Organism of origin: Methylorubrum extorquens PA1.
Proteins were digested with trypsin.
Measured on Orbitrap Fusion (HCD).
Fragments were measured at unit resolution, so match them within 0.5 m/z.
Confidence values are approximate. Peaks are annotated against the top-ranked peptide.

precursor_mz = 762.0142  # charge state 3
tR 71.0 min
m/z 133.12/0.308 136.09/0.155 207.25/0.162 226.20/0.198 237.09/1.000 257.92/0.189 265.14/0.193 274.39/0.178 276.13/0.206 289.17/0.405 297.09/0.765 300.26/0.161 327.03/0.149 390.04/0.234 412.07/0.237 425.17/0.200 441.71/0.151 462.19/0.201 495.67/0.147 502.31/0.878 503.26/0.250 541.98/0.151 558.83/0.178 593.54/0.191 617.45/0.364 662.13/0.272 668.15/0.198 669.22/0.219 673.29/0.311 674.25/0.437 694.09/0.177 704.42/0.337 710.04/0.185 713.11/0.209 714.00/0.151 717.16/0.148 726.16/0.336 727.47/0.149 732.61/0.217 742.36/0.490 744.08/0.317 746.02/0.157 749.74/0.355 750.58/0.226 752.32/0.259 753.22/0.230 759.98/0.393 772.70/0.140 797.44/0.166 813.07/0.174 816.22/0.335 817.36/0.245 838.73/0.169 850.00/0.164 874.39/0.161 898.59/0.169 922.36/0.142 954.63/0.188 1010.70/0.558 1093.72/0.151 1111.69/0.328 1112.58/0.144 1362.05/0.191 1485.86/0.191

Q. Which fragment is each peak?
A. {"276.13": "y2 +EK", "502.31": "y4 +PE", "617.45": "y5 +D", "704.42": "y6 +S", "954.63": "y8 +HI", "816.22": "y14^2", "1010.70": "y17^2 +C[Carbamidomethyl]QT", "674.25": "y17^3", "265.14": "b2 +TY", "133.12": "b2^2", "425.17": "b3 +C[Carbamidomethyl]", "237.09": "a2", "136.09": "immonium Y", "503.26": "y4 iso1"}

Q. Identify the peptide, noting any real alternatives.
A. TYC[Carbamidomethyl]QTLGVEFMHISDPEEK - 0.99

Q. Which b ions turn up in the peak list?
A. b2 and b3.

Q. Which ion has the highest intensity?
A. You are looking at a2 at m/z 237.09, which corresponds to the first 2 residues (TY), charge 1+, minus CO.

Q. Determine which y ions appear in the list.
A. y2, y4, y5, y6, y8, y14 and y17.

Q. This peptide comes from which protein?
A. 2-oxoglutarate dehydrogenase E1 component (sucA, Q8KTE5), residues 203 to 221 (shared; other genes: 2).